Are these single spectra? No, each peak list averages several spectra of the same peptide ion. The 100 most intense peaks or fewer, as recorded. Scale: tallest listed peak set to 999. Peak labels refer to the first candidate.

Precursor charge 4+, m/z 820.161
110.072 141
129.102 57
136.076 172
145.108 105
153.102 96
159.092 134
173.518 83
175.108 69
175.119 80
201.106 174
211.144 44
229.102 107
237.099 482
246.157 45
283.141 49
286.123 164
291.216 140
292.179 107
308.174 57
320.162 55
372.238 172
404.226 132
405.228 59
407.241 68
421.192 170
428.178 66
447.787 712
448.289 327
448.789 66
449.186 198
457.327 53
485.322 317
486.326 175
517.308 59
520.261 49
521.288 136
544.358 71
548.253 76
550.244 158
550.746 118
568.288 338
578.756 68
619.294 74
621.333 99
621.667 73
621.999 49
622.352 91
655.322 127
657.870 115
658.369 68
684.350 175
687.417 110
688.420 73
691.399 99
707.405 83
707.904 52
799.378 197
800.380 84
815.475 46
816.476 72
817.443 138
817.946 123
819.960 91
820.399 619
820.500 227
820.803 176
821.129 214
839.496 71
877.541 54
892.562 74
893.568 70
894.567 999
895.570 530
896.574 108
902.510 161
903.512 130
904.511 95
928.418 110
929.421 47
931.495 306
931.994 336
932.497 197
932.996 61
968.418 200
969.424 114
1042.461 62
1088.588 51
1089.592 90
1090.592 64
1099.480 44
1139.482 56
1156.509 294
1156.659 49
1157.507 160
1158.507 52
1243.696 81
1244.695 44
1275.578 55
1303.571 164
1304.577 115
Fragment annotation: Y immonium (136.08), intact tag (145.11), int(PM-CO) (201.11), int(IP) (211.14), int(PM) (229.10), int(PMG) (286.12), y1 (291.22), b1 (308.17), int(GYV) (320.16), b2 (407.24), y7^2 (447.79), y7^2 M+1 (448.29), y7^2 M+2 (448.79), int(PMGY) (449.19), b3 (521.29), y4 (544.36), int(PMGYV) (548.25), int(PMGYVA) (619.29), y16^3 (621.33), y16^3 M+1 (621.67), y16^3 M+2 (622.00), y10^2 (622.35), y11^2 (657.87), y11^2 M+1 (658.37), b4 (684.35), y12^2 (707.41), y12^2 M+1 (707.90), b5 (799.38), b5 M+1 (800.38), y14^2 (817.44), y14^2 M+1 (817.95), y7-NH3 (877.54), y7 (894.57), y7 M+1 (895.57), y7 M+2 (896.57), b6 (928.42), b6 M+1 (929.42), y16^2 (931.50), y16^2 M+1 (931.99), y16^2 M+2 (932.50), y16^2 M+3 (933.00), b7 (1042.46), b8 (1099.48), b9-NH3 (1139.48), b9 (1156.51), y9 (1156.66), b9 M+1 (1157.51), b9 M+2 (1158.51), y10 (1243.70), y10 M+1 (1244.70), a10 (1275.58), b10 (1303.57), b10 M+1 (1304.58)
ID: [iTRAQ4plex]-YVNYDENGGFIPMGYVASFDPPRPGVK[iTRAQ4plex] [confident]
PTMs: an iTRAQ 4-plex tag on the N-terminus and an iTRAQ 4-plex tag on K27 | Calculated monoisotopic mass: 3276.6158 Da | Matched intensity: 56% | Bond coverage: 19 of 26 | Protein match: P-type sodium-transporting ATPase4 (ATP4, A0A143ZZK9) | Residues whose order the peaks leave open: P12-M13, G14-Y15, F19-D20, P21-R23, P24-V26

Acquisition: The material is from Plasmodium falciparum. Peptide fragmentation: HCD.